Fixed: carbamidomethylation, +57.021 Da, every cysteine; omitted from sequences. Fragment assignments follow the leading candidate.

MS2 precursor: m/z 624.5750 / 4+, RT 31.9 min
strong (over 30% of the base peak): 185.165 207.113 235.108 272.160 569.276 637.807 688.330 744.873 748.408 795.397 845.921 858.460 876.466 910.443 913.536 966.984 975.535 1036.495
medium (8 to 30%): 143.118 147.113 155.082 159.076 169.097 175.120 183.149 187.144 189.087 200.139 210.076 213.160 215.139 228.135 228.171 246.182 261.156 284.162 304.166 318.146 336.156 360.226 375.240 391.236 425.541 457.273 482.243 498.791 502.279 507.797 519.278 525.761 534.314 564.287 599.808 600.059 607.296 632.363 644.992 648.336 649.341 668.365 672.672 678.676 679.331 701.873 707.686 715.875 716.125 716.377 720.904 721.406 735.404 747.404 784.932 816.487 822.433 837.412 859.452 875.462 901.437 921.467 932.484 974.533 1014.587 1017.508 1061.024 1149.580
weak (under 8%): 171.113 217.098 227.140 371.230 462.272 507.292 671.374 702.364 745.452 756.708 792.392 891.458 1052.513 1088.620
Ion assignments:
- 175.120: y1
- 482.243: y8++
- 525.761: y9++
- 569.276: y10++
- 637.807: y11++
- 425.541: y11+++
- 688.330: y12++
- 744.873: y13++
- 795.397: y14++
- 845.921: y15++
- 564.287: y15+++
- 910.443: y16++
- 607.296: y16+++
- 966.984: y17++
- 644.992: y17+++
- 1017.508: y18++
- 678.676: y18+++
- 1061.024: y19++
- 707.686: y19+++
- 756.708: y20+++
- 599.808: y21++++
- 228.171: b2
- 375.240: b3
- 462.272: b4
- 679.331: y12-H2O++
- 837.412: y15-NH3++
- 901.437: y16-H2O++
- 1052.513: y19-NH3++
- 318.146: int FST-H2O
- 336.156: int FST
- 600.059: y21++++ M+1
Rank 1: VKFSTIETTLTHSSPMSYGRPR, confident
Modified residues: none; Monoisotopic mass: 2494.2638 Da; Precursor mass error: +2.8 ppm; Matched intensity: 36%; Bonds covered: 15 of 21; Taxon: Arabidopsis thaliana; Measured neutral mass: 2494.271 Da; Order not fixed by the main ion series: P15-P21

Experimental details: The sample is from Arabidopsis thaliana. Conditions of this sample: strain: Columbia-0; material: germinating seeds; genotype: wild type; extract: total protein, chloroform/methanol precipitation, tryptic digest. For digestion, trypsin was used. The mass spectrometer used was Q Exactive HF, with HCD as the fragmentation method.